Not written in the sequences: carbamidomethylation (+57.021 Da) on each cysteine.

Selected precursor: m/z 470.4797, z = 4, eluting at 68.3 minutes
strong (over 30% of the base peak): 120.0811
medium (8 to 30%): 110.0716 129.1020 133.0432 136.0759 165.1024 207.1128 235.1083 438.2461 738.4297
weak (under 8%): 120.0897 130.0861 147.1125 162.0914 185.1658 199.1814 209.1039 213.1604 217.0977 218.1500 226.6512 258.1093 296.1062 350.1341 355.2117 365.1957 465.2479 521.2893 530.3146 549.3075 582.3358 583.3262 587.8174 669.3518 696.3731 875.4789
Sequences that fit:
* FSFCYDALHGVAGVHAK 99%
Modified residues: only the fixed ones
Theoretical neutral mass: 1877.8883 Da
Error: +0.7 ppm
Explained intensity: 84%
Backbone bonds with an ion: 10 of 16
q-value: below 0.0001
From protein: phosphoglucomutase (alpha-D-glucose-1,6-bisphosphate-dependent) (LOC101267885, A0A3Q7G087)
Protein positions: 223-239
Taxon: Solanum lycopersicum
Precursor neutral mass: 1877.890 Da
Stretches of unproven order: F1-S2, F3-C4, A7-L8, G10-V11, A12-V14
Fragment assignments: 110.0716 = H immonium | 120.0811 = F immonium | 129.1020 = y1-H2O+ | 130.0861 = y1-NH3+ | 133.0432 = C(cam) immonium | 136.0759 = Y immonium | 147.1125 = y1+ | 207.1128 = a2+ | 209.1039 = internal HA | 217.0977 = b2-H2O+ | 218.1500 = y2+ | 235.1083 = b2+ | 350.1341 = internal YDA | 355.2117 = y3+ | 365.1957 = internal HGVA | 438.2461 = y9++ | 530.3146 = y11++ | 582.3358 = y6+ | 587.8174 = y12++ | 669.3518 = y13++ | 738.4297 = y8+ | 875.4789 = y9+

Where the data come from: Species of origin: Solanum lycopersicum. Proteolysis: trypsin. The mass spectrometer was Q Exactive.